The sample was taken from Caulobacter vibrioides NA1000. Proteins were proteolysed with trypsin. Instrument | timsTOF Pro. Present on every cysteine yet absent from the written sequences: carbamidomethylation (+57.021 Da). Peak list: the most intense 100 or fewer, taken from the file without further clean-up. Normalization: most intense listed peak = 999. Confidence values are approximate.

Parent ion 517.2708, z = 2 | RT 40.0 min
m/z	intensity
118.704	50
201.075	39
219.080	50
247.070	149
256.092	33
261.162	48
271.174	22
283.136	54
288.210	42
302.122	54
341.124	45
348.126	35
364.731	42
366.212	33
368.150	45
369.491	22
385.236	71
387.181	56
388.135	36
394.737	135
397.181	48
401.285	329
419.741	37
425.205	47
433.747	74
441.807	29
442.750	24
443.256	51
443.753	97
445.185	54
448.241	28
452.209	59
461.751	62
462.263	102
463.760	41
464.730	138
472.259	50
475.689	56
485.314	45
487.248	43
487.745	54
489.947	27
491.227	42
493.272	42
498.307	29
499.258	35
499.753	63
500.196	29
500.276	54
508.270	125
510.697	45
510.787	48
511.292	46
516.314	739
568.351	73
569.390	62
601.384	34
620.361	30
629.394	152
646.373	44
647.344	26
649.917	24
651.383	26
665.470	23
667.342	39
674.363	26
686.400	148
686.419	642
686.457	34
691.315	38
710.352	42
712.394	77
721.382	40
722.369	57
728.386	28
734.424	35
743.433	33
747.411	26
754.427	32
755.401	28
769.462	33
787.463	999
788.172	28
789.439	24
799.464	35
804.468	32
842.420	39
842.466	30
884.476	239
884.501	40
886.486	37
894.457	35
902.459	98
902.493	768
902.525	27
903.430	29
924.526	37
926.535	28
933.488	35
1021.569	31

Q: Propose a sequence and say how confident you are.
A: {"MDTGLDLLR": "secure"}

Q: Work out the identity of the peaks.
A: 401.285 y3, 629.394 y5, 686.419 y6, 787.463 y7, 902.493 y8, 247.070 b2, 348.126 b3, 271.174 y2-NH3, 498.307 y4-H2O, 769.462 y7-H2O, 385.236 y7-H2O++, 884.476 y8-H2O, 442.750 y8-H2O++, 219.080 a2, 508.270 parent-H2O++

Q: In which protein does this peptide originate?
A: Cystine transport system permease protein (CCNA_01507, A0A0H3C842), residues 1 to 9.